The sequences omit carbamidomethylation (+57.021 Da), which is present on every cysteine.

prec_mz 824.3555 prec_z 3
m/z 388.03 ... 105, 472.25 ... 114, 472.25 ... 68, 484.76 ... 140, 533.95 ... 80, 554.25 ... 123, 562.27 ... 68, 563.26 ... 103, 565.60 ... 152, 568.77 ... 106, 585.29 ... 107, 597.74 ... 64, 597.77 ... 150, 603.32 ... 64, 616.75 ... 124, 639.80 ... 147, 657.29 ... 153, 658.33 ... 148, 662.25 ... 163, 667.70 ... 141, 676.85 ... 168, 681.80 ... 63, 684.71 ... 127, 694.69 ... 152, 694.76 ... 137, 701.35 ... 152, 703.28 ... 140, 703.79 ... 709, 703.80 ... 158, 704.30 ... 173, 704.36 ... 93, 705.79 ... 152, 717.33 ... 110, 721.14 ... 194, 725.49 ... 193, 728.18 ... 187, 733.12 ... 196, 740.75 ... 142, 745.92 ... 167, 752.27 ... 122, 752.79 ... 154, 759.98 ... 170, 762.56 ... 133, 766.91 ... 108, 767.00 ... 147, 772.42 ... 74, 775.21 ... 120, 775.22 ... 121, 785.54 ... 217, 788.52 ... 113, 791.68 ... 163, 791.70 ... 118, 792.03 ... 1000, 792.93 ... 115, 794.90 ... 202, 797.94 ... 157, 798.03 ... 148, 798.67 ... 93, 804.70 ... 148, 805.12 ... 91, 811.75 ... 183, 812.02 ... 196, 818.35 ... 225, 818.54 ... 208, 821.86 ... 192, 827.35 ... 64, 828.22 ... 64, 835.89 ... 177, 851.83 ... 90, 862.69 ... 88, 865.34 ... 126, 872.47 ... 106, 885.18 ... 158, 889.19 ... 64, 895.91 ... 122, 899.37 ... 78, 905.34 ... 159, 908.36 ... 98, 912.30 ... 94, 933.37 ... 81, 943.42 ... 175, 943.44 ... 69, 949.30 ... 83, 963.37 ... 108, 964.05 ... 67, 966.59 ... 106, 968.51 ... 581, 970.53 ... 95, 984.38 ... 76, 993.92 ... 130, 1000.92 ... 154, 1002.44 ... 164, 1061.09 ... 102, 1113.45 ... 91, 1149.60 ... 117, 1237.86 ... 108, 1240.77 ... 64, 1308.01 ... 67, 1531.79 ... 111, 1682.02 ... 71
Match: SSPVNNHHS[Phospho]PGQT[Phospho]PTLGQPEAR (weak, 45%) / SS[Phospho]PVNNHHS[Phospho]PGQTPTLGQPEAR (very weak, 5%)
These differ only in where the modification sits.
Assigned peaks (top candidate): 968.51 y9, 818.35 p-H2O+++, 484.76 y9++, 703.28 b13-H3PO4++, 993.92 y17++, 752.27 b13++, 791.70 p-H3PO4+++, 1113.45 b20++, 472.25 y4, 597.74 b11++

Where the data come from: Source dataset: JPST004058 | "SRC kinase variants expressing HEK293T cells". The sample was taken from Homo sapiens. Experimental condition: strain: HEK293T; material: cell lysate; extract: TiO2 phosphopeptide enrichment. Protein digestion was performed with trypsin.